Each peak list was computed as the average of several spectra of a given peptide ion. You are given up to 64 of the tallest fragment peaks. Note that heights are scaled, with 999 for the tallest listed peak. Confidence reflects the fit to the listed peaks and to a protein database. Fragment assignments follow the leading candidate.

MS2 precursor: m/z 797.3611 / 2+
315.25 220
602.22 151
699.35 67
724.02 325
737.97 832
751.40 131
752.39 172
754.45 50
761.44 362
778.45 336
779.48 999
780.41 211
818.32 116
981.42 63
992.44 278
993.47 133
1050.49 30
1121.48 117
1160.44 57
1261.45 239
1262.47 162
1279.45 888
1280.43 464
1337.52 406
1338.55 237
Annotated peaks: 602.22 = y5 | 818.32 = y7 | 981.42 = y8 | 1279.45 = y11 | 315.25 = b2 | 992.44 = b8 | 1121.48 = b9 | 1337.52 = b11 | 737.97 = b12(2+) | 699.35 = y6-H2O | 1050.49 = y9-H2O | 1261.45 = y11-H2O | 993.47 = b8+i | 1280.43 = y11+i | 1338.55 = b11+i
Best match: (itraq4)-GIPNSYTDETDHT
How sure: secure
PTMs: an iTRAQ 4-plex tag on the N-terminus
Theoretical neutral mass: 1592.7076 Da
Share of listed intensity explained: 60%
Organism: Arabidopsis thaliana

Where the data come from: Organism: Arabidopsis thaliana. Acquired with CID fragmentation. Fragment tolerance: 0.5 m/z.